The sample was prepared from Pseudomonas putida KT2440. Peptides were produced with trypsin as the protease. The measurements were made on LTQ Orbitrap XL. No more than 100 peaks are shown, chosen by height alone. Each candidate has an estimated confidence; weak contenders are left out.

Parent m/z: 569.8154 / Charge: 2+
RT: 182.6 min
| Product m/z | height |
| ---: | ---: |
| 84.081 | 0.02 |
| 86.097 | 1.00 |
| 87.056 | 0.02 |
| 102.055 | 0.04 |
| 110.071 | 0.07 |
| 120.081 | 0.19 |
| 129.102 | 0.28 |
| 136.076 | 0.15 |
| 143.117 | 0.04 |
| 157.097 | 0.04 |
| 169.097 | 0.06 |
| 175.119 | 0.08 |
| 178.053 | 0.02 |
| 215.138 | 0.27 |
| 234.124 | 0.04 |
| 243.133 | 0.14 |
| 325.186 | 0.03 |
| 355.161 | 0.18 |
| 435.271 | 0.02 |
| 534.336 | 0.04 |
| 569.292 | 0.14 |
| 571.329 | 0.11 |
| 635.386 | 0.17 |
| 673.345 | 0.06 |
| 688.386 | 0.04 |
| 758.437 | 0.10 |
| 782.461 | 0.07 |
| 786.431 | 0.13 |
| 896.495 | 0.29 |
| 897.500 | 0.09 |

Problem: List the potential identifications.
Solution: LENFTVIFR
Estimated probability: 99%
Other contenders: nothing close

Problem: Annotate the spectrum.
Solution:
imm L/I: 86.097
imm N: 87.056
imm E: 102.055
imm F: 120.081
y1+: 175.119
a2+: 215.138
b2+: 243.133
y3+: 435.271
y4+: 534.336
y5+: 635.386
y6+: 782.461
y7+: 896.495
y7+ iso1: 897.500

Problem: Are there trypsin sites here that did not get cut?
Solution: None present.

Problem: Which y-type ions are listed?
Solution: y1, y3, y4, y5, y6 and y7.

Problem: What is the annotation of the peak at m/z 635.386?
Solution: m/z 635.386: y5+, the last 5 residues (TVIFR), charge 1+.